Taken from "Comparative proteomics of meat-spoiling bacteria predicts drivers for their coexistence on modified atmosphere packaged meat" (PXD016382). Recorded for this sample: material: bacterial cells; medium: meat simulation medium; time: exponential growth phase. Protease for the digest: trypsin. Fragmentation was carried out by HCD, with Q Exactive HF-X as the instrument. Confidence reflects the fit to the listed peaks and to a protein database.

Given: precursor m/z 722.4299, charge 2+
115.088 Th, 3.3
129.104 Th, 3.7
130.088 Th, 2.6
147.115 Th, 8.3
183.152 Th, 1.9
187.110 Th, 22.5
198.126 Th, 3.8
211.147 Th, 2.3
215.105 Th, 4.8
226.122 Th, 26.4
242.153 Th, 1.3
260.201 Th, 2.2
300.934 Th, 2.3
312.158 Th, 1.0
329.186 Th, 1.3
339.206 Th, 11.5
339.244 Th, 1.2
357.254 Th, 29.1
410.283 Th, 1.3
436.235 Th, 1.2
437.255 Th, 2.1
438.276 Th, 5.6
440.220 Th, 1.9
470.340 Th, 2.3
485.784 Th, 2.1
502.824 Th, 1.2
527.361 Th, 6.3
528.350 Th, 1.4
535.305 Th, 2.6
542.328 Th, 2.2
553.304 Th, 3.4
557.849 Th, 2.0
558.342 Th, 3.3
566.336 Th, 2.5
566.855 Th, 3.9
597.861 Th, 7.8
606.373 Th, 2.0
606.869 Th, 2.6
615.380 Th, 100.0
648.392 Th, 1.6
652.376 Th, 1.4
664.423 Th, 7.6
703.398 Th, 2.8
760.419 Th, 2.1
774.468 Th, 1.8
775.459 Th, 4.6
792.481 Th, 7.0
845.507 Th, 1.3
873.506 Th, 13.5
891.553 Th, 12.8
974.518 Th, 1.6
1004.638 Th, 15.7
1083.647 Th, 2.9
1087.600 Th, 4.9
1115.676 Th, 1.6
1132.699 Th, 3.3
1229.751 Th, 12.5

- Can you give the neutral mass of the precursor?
  1442.845 Da, which is the difference m/z − 1.00728 multiplied by 2.

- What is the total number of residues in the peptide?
  Number of residues: 13.

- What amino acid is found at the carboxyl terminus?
  The residue is lysine (K).

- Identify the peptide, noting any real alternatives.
  DVPQLVQHGLPLK [0.99]

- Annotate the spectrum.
  y1-H2O (129.10), y1-NH3 (130.09), y1 (147.12), internal LP-CO (183.15), a2 (187.11), internal PQ-CO (198.13), internal LP (211.15), b2 (215.11), internal PQ (226.12), internal QL (242.15), y2 (260.20), b3 (312.16), internal PQL (339.21), y3-H2O (339.24), y3 (357.25), internal QHGL (436.24), internal VPQL (438.28), b4 (440.22), y4 (470.34), y9^2 (502.82), y5 (527.36), b5 (553.30), y10-NH3^2 (558.34), internal PQLVQ (566.34), y10^2 (566.86), y11-NH3^2 (606.87), y11^2 (615.38), b6 (652.38), y6 (664.42), internal PQLVQH (703.40), y7-NH3 (775.46), y7 (792.48), y8 (891.55), b9 (974.52), y9 (1004.64), b10 (1087.60), y10-NH3 (1115.68), y10 (1132.70), y11 (1229.75)

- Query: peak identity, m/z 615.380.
  The signal at m/z 615.380 corresponds to y11^2, namely the last 11 residues (PQLVQHGLPLK), charge 2+.